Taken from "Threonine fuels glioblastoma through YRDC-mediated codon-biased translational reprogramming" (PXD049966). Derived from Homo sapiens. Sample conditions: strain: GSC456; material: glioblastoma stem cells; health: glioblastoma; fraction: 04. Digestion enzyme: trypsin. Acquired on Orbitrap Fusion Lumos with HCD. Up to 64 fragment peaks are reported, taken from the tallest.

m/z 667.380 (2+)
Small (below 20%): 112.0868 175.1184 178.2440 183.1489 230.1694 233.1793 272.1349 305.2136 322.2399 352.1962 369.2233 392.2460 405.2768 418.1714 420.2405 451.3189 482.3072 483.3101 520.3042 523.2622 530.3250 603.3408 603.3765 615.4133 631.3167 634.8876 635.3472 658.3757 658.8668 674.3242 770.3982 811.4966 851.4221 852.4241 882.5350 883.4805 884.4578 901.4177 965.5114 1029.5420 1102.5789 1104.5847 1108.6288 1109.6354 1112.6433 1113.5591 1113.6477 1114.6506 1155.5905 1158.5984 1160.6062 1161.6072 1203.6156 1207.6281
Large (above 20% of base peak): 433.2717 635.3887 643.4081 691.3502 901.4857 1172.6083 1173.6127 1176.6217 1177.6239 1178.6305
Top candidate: [TMTpro]-QPIPAAYNR
Reliability: 0.98
Molecular formula: C54[13C]7H97N15[15N]2O16
Intensity explained: 35%
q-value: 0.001
Protein: Parafibromin (CDC73, Q6P1J9)
Organism: Homo sapiens
Neutral mass: 1332.745 Da
Order taken from the database: P4-A5, Y7-N8
Peak labels:
  112.09 immonium R-NH3
  175.12 y1
  272.13 y2-NH3
  305.21 tag ion
  405.28 a1
  433.27 b1
  523.26 y4
  530.33 b2
  615.41 a3
  643.41 b3
  658.38 prec-H2O(2+)
  658.87 prec-NH3(2+)
  674.32 y6-NH3
  691.35 y6
  811.50 b5
  882.54 b6
  884.46 y8-NH3
  901.49 y8